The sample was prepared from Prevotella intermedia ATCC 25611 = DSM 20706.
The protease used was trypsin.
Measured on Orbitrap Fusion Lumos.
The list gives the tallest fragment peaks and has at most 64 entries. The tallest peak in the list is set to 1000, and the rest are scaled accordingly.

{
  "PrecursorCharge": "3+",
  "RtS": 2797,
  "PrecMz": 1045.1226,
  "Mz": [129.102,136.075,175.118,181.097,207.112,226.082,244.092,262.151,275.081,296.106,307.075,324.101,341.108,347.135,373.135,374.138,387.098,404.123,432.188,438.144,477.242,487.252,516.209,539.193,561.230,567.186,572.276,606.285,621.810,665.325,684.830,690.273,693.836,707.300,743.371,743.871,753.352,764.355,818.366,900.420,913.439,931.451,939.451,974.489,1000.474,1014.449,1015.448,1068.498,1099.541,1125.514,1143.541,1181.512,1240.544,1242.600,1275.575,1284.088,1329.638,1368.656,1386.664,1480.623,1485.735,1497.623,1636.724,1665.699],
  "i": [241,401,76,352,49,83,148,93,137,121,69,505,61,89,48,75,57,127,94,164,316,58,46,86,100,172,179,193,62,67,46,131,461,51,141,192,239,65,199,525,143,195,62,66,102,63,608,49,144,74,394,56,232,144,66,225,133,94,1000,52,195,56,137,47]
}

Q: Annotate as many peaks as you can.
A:
| m/z | ion |
|---|---|
| 175.118 | y1+ +R |
| 262.151 | y2+ +S |
| 477.242 | y4+ +SQ |
| 606.285 | y5+ +E |
| 753.352 | y6+ +F |
| 900.420 | y7+ +F |
| 1015.448 | y8+ +D |
| 1143.541 | y9+ +K |
| 572.276 | y9++ |
| 1242.600 | y10+ +V |
| 621.810 | y10++ |
| 1329.638 | y11+ +S |
| 665.325 | y11++ |
| 1386.664 | y12+ +G |
| 693.836 | y12++ |
| 1485.735 | y13+ +V |
| 743.371 | y13++ |
| 1636.724 | y14+ +C[Trioxidation] |
| 939.451 | y16++ +KL |
| 1068.498 | y18++ +EE |
| 1125.514 | y19++ +N |
| 1284.088 | y22++ +PGY |
| 324.101 | b2+ +YC[Carbamidomethyl] |
| 438.144 | b3+ +N |
| 567.186 | b4+ +E |
| 1497.623 | b12+ |
| 1368.656 | y12-H2O+ |
| 684.830 | y12-H2O++ |
| 1275.575 | y22-NH3++ |
| 296.106 | a2+ |
| 539.193 | a4+ |
| 226.082 | internal NE-H2O |
| 244.092 | internal NE |
| 275.081 | internal C[Carbamidomethyl]N |
| 373.135 | internal NEE |
| 404.123 | internal C[Carbamidomethyl]NE |
| 432.188 | internal PGYN |
| 561.230 | internal PGYNE |
| 690.273 | internal PGYNEE |
| 136.075 | immonium Y |
| 743.871 | y13++ isotope |

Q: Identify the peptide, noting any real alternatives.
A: YC[Carbamidomethyl]NEPGYNEEKLC[Trioxidation]VGSVKDFFESQSR, 90%

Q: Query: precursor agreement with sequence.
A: Using the theoretical m/z of 1045.1220, one obtains an error of +0.6 ppm.

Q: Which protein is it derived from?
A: Peptidase M6 (CUB97_03000, A0A2M8M7Z6), residues 178 to 203 (not unique: other genes encoding it, 5).

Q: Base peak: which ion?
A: Identity of m/z 1386.664: y12+ - the last 12 residues (GSVKDFFESQSR), charge 1+.